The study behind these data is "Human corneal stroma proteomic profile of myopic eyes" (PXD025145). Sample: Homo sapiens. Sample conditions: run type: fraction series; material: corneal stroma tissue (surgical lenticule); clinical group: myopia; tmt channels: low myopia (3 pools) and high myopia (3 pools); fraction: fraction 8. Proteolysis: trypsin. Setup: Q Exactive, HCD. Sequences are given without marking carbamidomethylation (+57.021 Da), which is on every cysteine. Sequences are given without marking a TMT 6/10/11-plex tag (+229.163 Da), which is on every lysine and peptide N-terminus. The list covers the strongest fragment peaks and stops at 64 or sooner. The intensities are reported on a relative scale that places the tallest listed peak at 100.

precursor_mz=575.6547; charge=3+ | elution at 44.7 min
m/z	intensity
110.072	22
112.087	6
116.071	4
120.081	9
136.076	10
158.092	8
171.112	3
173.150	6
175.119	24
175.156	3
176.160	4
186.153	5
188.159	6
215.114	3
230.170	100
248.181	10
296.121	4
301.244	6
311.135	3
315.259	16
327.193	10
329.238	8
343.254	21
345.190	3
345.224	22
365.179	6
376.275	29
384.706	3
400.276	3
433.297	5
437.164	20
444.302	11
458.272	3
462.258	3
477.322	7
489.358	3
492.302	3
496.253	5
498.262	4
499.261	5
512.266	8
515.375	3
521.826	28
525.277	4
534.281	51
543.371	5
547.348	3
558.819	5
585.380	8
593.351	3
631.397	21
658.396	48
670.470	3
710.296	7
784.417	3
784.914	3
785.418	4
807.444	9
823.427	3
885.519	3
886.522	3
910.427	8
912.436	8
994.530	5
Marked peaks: 230.17 -> tag ion, 315.26 -> a1, 343.25 -> b1, 376.28 -> y1, 384.71 -> y5++, 437.16 -> internal PTTD[Cation:Na], 444.30 -> b2, 477.32 -> y2, 515.38 -> a3, 525.28 -> y8-H2O++, 534.28 -> y8++, 543.37 -> b3, 631.40 -> y4, 658.40 -> b4
Interpretation: ITVDPTTDGPTK + a sodium ion in place of a proton (+21.982 Da) (site open)
Confidence: probable, 90%
Also possible: none close
Measured neutral mass: 1723.942 Da